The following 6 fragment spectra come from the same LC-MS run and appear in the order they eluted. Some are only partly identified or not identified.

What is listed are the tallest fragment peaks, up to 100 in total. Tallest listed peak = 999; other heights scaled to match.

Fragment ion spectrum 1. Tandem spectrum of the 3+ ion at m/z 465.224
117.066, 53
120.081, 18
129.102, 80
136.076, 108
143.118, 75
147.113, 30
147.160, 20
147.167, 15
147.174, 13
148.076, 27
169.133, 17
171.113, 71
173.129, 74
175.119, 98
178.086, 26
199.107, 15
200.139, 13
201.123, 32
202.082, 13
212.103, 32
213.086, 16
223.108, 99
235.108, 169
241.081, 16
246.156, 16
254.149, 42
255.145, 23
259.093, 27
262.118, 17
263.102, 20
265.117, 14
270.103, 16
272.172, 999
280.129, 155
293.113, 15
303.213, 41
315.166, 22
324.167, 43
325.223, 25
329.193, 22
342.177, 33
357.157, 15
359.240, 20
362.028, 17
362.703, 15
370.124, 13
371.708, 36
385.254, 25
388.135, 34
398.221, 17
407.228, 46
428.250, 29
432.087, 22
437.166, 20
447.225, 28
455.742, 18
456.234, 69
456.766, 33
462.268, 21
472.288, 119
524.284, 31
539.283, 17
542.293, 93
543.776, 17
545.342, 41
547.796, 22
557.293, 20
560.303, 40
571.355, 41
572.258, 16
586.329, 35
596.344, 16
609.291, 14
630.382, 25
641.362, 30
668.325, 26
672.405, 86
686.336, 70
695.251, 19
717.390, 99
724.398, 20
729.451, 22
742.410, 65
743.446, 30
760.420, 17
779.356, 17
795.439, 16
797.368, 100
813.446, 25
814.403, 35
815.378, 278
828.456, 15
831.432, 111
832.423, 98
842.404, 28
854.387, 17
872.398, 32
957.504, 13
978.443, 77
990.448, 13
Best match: [+57.0215]-SYEEELAKDPR [70%]
Labelled peaks: 117.066 = a(1) | 136.076 = imm. Y | 175.119 = y(1) | 255.145 = y(2)-NH3 | 272.172 = y(2) | 280.129 = a(2) | 315.166 = internal AKD | 370.124 = internal EEE-H2O | 388.135 = internal EEE | 428.250 = internal LAKD | 437.166 = b(3) | 543.776 = y(9)^2 | 586.329 = y(5) | 695.251 = b(5) | 828.456 = y(7) | 957.504 = y(8) | 990.448 = b(8)-NH3

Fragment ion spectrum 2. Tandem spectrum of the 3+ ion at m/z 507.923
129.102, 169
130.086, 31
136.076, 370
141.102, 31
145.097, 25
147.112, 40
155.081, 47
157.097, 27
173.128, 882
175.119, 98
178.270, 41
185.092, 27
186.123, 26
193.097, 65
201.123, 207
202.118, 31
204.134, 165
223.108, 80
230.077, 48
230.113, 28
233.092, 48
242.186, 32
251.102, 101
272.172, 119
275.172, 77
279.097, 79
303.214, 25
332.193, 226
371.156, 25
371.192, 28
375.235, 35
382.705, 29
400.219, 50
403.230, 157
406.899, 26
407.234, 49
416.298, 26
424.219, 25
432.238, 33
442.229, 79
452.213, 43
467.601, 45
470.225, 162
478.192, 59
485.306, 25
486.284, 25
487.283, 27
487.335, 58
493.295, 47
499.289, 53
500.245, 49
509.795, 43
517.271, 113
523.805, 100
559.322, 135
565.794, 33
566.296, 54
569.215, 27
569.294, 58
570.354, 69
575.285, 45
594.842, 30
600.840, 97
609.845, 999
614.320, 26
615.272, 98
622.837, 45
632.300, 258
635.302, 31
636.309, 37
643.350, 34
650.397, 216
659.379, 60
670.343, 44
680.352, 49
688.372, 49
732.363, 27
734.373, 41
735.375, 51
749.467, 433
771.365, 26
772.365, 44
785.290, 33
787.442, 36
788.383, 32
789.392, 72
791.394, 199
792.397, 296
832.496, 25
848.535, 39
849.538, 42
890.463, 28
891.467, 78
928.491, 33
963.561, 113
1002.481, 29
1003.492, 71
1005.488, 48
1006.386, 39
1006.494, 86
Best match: unassigned

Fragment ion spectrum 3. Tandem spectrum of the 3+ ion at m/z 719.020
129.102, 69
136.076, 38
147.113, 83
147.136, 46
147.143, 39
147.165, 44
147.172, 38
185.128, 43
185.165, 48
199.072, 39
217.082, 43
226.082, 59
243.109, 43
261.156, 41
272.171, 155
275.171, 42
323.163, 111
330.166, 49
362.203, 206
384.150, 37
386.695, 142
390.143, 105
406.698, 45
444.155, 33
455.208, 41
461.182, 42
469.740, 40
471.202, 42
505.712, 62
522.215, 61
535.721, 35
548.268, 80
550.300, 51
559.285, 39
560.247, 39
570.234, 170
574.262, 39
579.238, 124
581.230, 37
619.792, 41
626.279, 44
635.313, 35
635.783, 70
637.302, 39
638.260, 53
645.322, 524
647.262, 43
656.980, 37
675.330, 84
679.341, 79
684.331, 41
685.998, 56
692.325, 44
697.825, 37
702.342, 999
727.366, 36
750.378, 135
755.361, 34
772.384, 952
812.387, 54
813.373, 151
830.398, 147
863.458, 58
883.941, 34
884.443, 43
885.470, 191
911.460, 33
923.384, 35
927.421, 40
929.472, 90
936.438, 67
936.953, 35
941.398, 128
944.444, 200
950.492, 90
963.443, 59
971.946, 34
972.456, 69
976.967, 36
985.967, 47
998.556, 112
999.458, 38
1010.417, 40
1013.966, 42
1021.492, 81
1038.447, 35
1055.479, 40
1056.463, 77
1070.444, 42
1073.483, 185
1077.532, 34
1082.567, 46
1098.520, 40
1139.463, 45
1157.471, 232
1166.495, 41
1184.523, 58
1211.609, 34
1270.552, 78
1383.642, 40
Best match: AKVIAGM[+15.9949]NAVE[-18.0106]ENQGPGESQK [80%]
Labelled peaks: 129.102 = y(1)-H2O | 147.113 = y(1) | 275.171 = y(2) | 323.163 = y(6)^2 | 362.203 = y(3) | 390.143 = internal AGM[+15.9949]N | 406.698 = y(8)-H2O^2 | 548.268 = y(5) | 645.322 = y(6) | 684.331 = y(7)-H2O | 702.342 = y(7) | 727.366 = b(14)^2 | 812.387 = y(8)-H2O | 813.373 = y(8)-NH3 | 830.398 = y(8) | 927.421 = y(9)-NH3 | 944.444 = y(9) | 1055.479 = y(10)-H2O | 1056.463 = y(10)-NH3 | 1073.483 = y(10) | 1082.567 = b(11) | 1184.523 = y(11) | 1211.609 = b(12)

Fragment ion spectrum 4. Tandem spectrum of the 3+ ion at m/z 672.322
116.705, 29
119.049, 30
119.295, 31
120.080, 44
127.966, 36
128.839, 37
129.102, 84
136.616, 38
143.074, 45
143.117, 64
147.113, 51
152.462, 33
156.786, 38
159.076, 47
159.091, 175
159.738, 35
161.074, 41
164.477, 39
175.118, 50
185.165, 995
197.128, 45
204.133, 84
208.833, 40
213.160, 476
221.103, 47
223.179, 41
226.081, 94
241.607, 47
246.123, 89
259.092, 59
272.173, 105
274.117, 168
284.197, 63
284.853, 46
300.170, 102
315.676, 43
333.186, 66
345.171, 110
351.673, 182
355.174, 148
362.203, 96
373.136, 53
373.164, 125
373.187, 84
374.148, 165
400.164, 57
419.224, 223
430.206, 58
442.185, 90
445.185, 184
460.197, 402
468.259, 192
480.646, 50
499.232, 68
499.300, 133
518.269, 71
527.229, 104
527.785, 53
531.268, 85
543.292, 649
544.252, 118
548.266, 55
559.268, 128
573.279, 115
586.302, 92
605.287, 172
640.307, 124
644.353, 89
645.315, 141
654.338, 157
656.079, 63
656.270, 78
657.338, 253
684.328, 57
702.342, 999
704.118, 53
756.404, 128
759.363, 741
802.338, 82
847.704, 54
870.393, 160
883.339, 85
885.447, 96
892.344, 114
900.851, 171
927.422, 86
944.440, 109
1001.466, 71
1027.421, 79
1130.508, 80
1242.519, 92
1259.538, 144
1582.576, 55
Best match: VIAGMNAVEENQGPGE[+57.0215]SQK [65%]; or VIAGMNAVEENQGPGESQK[+57.0215] [5%]
These differ only in where the modification sits.
Labelled peaks for the leading candidate: 129.102 = y(1)-H2O | 147.113 = y(1) | 185.165 = a(2) | 213.160 = b(2) | 259.092 = internal EE | 284.197 = b(3) | 351.673 = y(6)^2 | 362.203 = y(3) | 373.136 = internal EEN | 373.187 = internal IAGM | 374.148 = internal AGMN | 548.266 = y(4) | 586.302 = b(6) | 605.287 = y(5) | 640.307 = b(7)-NH3 | 657.338 = b(7) | 684.328 = y(6)-H2O | 702.342 = y(6) | 756.404 = b(8) | 759.363 = y(7) | 870.393 = y(8)-NH3 | 885.447 = b(9) | 1001.466 = y(9) | 1130.508 = y(10) | 1242.519 = y(11)-NH3 | 1259.538 = y(11)

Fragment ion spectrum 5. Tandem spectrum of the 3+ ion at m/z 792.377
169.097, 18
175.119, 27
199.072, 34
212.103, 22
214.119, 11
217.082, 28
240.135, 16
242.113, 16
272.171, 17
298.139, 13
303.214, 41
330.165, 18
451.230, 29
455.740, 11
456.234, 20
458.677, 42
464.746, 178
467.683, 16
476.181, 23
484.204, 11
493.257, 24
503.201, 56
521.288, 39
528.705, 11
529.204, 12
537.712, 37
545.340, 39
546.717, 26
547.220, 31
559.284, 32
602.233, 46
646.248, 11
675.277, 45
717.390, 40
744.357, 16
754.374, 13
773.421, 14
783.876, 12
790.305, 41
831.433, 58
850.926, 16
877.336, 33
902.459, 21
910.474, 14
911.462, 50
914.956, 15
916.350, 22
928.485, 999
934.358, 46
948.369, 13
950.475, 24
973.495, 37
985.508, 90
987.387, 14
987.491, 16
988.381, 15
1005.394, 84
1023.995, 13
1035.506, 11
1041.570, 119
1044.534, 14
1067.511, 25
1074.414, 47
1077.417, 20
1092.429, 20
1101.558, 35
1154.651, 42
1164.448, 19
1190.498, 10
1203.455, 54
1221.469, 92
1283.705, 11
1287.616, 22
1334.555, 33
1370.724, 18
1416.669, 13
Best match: [+57.0215]-SPSM[+15.9949]AQDSGASELLPNGDLEKR [70%]
Labelled peaks: 175.119 = y(1) | 199.072 = internal SE-H2O | 212.103 = internal PN | 214.119 = a(2) | 217.082 = internal SE | 242.113 = b(2) | 303.214 = y(2) | 330.165 = internal SEL | 455.740 = y(8)-H2O^2 | 456.234 = y(8)-NH3^2 | 464.746 = y(8)^2 | 476.181 = b(4) | 521.288 = y(9)^2 | 529.204 = b(5)-H2O | 545.340 = y(4) | 547.220 = b(5) | 646.248 = internal PSM[+15.9949]AQD | 675.277 = b(6) | 717.390 = y(6) | 744.357 = y(21)^3 | 790.305 = b(7) | 831.433 = y(7) | 850.926 = y(16)^2 | 877.336 = b(8) | 910.474 = y(8)-H2O | 911.462 = y(8)-NH3 | 914.956 = y(17)^2 | 916.350 = b(9)-H2O | 928.485 = y(8) | 934.358 = b(9) | 950.475 = y(18)^2 | 987.387 = b(10)-H2O | 1005.394 = b(10) | 1023.995 = y(19)^2 | 1035.506 = y(20)-CH4SO^2 | 1041.570 = y(9) | 1067.511 = y(20)^2 | 1074.414 = b(11)-H2O | 1092.429 = b(11) | 1154.651 = y(10) | 1203.455 = b(12)-H2O | 1221.469 = b(12) | 1283.705 = y(11) | 1334.555 = b(13) | 1370.724 = y(12)

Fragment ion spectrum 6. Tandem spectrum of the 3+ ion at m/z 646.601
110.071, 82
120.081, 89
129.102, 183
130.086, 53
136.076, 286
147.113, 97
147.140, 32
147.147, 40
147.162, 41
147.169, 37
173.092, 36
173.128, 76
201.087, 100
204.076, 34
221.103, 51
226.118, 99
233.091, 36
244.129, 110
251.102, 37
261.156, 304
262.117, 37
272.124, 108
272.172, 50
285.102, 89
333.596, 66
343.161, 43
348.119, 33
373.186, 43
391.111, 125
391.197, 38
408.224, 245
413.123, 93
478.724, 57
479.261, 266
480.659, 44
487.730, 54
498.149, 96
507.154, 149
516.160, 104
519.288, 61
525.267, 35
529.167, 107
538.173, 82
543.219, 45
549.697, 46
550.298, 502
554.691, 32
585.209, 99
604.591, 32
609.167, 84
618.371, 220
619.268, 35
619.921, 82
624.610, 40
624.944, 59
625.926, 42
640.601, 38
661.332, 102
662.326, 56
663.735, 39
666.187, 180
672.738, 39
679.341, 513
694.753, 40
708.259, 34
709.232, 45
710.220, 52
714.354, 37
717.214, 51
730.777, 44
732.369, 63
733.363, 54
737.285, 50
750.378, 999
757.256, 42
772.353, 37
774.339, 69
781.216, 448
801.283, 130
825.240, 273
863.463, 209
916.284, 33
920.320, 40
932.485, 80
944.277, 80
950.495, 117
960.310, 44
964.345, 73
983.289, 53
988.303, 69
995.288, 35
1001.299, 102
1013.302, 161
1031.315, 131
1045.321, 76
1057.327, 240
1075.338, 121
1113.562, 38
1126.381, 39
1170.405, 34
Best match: HM[+15.9949]NADTDYSIAEAAFNK with an aluminium ion in place of three protons (+23.958 Da) (unlocalised) [90%]
Labelled peaks: 110.071 = imm. H | 120.081 = imm. F | 129.102 = y(1)-H2O | 130.086 = y(1)-NH3 | 136.076 = imm. Y | 147.113 = y(1) | 173.092 = internal AE-CO | 201.087 = internal AE | 221.103 = b(2)-CH4SO | 233.091 = internal YS-H2O | 244.129 = y(2)-NH3 | 251.102 = internal YS | 261.156 = y(2) | 262.117 = internal FN | 272.124 = internal AEA | 285.102 = b(2) | 343.161 = internal AEAA | 391.197 = y(3)-NH3 | 408.224 = y(3) | 413.123 = b(7)^2 | 479.261 = y(4) | 529.167 = b(9)-H2O^2 | 538.173 = b(9)^2 | 550.298 = y(5) | 609.167 = b(5) | 640.601 = p-H2O^3 | 661.332 = y(6)-H2O | 679.341 = y(6) | 694.753 = b(12)^2 | 710.220 = b(6) | 732.369 = y(7)-H2O | 750.378 = y(7) | 825.240 = b(7) | 863.463 = y(8) | 932.485 = y(9)-H2O | 950.495 = y(9) | 960.310 = a(8) | 988.303 = b(8) | 1057.327 = b(9)-H2O | 1075.338 = b(9) | 1113.562 = y(10) | 1170.405 = b(10)-H2O

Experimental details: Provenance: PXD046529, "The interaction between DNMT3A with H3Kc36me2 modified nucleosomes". Sample organism: Homo sapiens. Recorded for this sample: material: recombinant DNMT3A1 (1-427) in complex with H3Kc36me2 nucleosomes; treatment: EDC/sulfo-NHS cross-linking; extract: gel bands above DNMT3A1 1-427, tryptic digest. Protease for the digest: trypsin. Note that the instrument was Orbitrap Fusion Lumos.